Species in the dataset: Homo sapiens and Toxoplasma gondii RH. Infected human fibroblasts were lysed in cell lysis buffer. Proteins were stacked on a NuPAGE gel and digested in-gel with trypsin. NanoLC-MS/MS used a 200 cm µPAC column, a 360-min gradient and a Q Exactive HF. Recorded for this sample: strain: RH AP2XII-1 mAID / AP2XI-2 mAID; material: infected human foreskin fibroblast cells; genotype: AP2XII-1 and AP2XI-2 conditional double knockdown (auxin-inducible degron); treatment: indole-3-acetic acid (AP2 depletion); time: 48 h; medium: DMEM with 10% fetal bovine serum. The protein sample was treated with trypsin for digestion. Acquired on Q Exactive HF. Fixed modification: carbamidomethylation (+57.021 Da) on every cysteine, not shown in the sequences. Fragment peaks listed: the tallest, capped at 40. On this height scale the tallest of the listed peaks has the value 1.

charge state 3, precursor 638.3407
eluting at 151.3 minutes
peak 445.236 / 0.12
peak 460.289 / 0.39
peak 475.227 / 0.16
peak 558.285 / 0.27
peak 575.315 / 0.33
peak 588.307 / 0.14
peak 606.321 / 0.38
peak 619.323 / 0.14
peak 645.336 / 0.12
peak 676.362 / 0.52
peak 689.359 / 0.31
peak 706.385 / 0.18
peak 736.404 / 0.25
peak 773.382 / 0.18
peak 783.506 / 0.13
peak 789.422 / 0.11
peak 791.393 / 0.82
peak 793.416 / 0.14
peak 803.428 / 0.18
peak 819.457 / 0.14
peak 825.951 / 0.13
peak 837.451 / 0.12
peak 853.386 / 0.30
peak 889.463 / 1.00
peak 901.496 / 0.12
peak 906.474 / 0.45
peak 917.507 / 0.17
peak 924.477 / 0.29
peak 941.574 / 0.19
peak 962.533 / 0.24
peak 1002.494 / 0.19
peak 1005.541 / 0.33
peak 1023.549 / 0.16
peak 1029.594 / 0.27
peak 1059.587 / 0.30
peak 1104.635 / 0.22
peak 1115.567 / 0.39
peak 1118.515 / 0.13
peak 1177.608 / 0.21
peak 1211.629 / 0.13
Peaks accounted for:
- y4, 460.289
- y5 +N(deam), 575.315
- y6 +T, 676.362
- y7 +D, 791.393
- y11, 1177.608
- b7, 736.404
- b8 +T, 837.451
- b9 +S, 924.477
- b10 +V, 1023.549
- b12++ +VD, 619.323
- y5-NH3, 558.285
- y7-H2O, 773.382
- b9-H2O, 906.474
- b10-H2O, 1005.541
Best hit: ALDLSHVTSVVDTN(deam)VSVR
Reliability: 90%
Elemental formula: C81H137N23O30 | Calculated mass: 1911.9902 Da | Mass error: +5.3 ppm | Source protein: L-lactate dehydrogenase (BN1205_023290, A0A0F7UY31) | Precursor neutral mass: 1912.000 Da | Order not shown by the fragments: A1-V7, V15-R18